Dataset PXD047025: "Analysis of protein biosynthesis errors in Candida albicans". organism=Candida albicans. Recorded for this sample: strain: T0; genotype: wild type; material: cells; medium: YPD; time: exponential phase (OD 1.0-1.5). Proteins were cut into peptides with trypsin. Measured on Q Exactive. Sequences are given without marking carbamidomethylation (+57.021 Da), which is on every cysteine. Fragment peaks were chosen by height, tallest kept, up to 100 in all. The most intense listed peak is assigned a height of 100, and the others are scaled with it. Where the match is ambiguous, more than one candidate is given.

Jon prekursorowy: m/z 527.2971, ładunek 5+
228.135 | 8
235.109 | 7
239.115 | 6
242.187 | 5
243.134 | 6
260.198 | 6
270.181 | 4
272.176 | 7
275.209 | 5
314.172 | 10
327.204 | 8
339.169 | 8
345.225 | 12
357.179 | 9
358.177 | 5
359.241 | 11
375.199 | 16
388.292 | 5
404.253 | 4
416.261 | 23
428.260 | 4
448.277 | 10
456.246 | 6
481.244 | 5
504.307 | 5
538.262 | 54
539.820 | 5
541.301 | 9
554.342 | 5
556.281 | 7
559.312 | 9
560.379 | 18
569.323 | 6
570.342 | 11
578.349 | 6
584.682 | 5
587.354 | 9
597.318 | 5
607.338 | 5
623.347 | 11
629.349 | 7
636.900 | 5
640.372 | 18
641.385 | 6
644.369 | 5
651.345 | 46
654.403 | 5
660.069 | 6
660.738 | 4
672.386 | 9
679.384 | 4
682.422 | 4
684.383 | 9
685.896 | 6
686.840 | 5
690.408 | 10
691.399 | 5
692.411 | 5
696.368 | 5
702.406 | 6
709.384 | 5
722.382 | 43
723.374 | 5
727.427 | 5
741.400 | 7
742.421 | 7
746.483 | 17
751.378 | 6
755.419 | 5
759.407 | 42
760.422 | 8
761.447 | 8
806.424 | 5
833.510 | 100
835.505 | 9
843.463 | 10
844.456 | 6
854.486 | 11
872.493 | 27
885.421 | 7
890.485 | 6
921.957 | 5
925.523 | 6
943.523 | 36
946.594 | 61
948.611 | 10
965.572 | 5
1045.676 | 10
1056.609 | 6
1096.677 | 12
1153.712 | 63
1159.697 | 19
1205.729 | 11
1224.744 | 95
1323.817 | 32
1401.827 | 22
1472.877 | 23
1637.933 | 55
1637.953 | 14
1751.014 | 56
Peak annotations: no assignments
Best candidate: not identified
Measured neutral mass: 2631.449 Da